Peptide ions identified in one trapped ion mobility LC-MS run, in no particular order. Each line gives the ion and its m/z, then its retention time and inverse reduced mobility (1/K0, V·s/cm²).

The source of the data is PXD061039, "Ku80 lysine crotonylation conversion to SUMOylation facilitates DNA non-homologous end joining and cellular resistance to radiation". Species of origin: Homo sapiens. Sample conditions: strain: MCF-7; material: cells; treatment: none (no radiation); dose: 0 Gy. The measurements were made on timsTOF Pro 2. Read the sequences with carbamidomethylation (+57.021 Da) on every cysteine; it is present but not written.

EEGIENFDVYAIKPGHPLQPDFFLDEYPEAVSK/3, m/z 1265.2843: 77.5 min, 1/K0 1.151
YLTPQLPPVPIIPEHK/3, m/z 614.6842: 62.0 min, 1/K0 0.823
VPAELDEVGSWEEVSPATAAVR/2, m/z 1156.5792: 62.6 min, 1/K0 1.269
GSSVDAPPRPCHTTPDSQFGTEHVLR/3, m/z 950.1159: 21.0 min, 1/K0 0.982
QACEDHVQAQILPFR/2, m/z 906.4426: 35.5 min, 1/K0 1.142
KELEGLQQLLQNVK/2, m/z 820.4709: 54.4 min, 1/K0 1.070
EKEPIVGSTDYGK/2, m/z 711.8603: 10.5 min, 1/K0 0.980
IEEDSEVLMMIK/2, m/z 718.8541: 55.6 min, 1/K0 1.013
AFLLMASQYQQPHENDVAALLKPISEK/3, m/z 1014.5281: 68.6 min, 1/K0 1.152
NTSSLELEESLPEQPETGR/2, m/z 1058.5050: 40.8 min, 1/K0 1.188
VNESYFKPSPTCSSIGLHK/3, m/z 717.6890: 24.9 min, 1/K0 0.977
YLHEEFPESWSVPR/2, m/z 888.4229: 43.7 min, 1/K0 1.116
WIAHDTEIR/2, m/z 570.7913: 11.6 min, 1/K0 0.931
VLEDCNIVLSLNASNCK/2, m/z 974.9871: 50.7 min, 1/K0 1.170
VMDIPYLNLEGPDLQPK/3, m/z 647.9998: 75.6 min, 1/K0 0.906
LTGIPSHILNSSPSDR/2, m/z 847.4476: 30.9 min, 1/K0 1.112
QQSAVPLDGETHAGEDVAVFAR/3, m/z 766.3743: 41.4 min, 1/K0 0.951
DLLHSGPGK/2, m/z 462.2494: 8.6 min, 1/K0 0.817
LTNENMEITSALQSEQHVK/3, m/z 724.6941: 33.9 min, 1/K0 1.010
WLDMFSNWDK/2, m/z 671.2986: 71.6 min, 1/K0 0.965
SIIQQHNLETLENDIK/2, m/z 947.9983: 42.7 min, 1/K0 1.159
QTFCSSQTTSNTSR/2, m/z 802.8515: 5.9 min, 1/K0 1.012
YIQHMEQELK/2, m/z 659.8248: 11.1 min, 1/K0 0.981
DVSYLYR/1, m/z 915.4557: 23.0 min, 1/K0 1.244
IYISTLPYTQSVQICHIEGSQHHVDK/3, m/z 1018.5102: 42.6 min, 1/K0 1.128
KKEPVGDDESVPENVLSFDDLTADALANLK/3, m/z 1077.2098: 78.6 min, 1/K0 1.084
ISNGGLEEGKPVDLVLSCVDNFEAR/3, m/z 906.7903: 71.0 min, 1/K0 1.030